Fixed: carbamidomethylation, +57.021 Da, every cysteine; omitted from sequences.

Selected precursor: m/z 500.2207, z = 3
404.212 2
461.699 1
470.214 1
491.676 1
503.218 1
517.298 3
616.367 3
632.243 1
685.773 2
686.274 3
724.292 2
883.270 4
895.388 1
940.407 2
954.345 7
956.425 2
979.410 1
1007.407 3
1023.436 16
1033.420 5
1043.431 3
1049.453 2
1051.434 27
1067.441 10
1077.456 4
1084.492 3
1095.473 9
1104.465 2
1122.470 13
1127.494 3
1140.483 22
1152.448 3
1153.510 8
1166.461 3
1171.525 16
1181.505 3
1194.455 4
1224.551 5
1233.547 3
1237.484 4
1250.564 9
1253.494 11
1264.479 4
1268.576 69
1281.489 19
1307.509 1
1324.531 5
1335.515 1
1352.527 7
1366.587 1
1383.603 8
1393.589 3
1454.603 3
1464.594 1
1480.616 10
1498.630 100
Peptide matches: unknown

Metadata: Organism(s): Homo sapiens. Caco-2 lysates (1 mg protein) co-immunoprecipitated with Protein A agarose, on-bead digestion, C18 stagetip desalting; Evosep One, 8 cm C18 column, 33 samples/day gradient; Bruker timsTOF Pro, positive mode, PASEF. Sample details: strain: Caco-2; material: cells. The enzyme used for digestion was trypsin. Processing: isotope clusters collapsed and converted to charge 1; other peaks left as measured.